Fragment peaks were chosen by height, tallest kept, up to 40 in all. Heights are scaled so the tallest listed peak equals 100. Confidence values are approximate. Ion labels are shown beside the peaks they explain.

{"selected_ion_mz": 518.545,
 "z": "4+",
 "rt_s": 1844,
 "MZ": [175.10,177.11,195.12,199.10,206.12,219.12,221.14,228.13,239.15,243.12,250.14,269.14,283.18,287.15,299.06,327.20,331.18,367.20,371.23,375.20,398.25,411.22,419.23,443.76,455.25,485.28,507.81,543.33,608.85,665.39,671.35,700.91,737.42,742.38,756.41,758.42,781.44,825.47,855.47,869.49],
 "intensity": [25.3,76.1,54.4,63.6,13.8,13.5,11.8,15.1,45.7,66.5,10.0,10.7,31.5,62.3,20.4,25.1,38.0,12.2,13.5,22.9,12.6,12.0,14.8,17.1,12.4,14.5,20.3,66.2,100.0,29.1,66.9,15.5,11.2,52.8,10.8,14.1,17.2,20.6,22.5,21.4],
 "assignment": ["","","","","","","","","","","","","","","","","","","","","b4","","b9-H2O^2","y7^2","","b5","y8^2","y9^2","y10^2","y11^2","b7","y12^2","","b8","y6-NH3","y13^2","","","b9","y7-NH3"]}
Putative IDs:
1. RAGISADALMAKISIQNRR, high, 99%
Mods: none | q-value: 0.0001 | Precursor neutral mass: 2070.151 Da | Residues the ladder does not order: R1-I4, I13-R19

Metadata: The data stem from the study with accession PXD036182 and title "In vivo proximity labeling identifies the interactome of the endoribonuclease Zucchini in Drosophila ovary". The specimen is from Drosophila melanogaster. TurboID proximity labeling in Drosophila ovaries was used to map the proximal proteome of the piRNA biogenesis endoribonuclease Zucchini (Zuc). Biotinylated peptides from ovaries expressing Zuc-TurboID were compared with a control TurboID construct, here a nuclear export signal (NES) TurboID. Experimental condition: material: ovary; genotype: transgenic Zucchini-TurboID; treatment: bait: Zucchini-TurboID; extract: streptavidin-enriched biotinylated peptides. Cleavage enzyme: trypsin. Fragmentation was carried out by HCD, with Orbitrap Eclipse as the instrument.